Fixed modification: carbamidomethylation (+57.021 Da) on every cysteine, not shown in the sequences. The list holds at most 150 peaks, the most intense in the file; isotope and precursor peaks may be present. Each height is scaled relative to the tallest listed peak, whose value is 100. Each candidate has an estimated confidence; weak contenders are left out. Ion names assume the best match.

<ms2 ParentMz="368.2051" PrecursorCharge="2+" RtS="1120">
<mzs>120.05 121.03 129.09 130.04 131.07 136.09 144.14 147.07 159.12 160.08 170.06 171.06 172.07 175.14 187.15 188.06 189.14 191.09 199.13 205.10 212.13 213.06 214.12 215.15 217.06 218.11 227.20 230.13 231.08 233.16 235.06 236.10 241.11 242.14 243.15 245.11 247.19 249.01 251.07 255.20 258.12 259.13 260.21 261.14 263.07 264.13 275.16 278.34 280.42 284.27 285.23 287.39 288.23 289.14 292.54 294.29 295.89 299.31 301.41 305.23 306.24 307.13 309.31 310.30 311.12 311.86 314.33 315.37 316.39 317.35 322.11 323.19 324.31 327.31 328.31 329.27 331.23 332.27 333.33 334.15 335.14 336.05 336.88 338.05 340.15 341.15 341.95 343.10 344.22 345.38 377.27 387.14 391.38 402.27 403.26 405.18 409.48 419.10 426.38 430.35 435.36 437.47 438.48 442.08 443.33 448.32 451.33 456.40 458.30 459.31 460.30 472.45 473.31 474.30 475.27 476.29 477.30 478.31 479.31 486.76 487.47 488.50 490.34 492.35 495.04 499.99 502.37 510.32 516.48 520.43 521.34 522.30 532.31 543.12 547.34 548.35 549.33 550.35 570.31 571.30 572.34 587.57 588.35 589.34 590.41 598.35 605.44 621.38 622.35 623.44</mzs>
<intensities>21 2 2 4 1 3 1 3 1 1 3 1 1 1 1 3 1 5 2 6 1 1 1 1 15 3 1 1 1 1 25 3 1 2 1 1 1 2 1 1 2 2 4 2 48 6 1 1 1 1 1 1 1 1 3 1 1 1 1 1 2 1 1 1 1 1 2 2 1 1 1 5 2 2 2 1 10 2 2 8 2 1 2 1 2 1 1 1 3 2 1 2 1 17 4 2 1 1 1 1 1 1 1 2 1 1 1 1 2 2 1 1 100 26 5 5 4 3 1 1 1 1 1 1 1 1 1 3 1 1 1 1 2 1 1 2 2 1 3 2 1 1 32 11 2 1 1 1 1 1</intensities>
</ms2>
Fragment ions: 129.09 [y1-H2O], 147.07 [y1], 235.06 [a2], 260.21 [y2], 263.07 [b2], 331.23 [y3], 334.15 [b3], 402.27 [y4], 403.26 [y4 isotope], 458.30 [b5-H2O], 473.31 [y5], 474.30 [y5 isotope], 570.31 [y6-H2O], 588.35 [y6], 589.34 [b6], 590.41 [b6 isotope]
Peptide call: FDAAALK, near certain
Mods: none; Molecular formula: C34H54N8O10; Mass error: -0.9 ppm; Observed mass: 734.396 Da; Cleavage: one end was not made by the enzyme; Stretches of unproven order: none

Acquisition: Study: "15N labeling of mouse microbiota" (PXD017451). Sample details: organism: Mus musculus gut microbiota; material: stool; treatment: 15N-labelled diet; mixture: labelled sample plus unlabelled day 0 reference. The proteins had been digested by trypsin. Setup: LTQ Orbitrap Elite, CID. Fragment masses are of low resolution, good to about 0.5 m/z.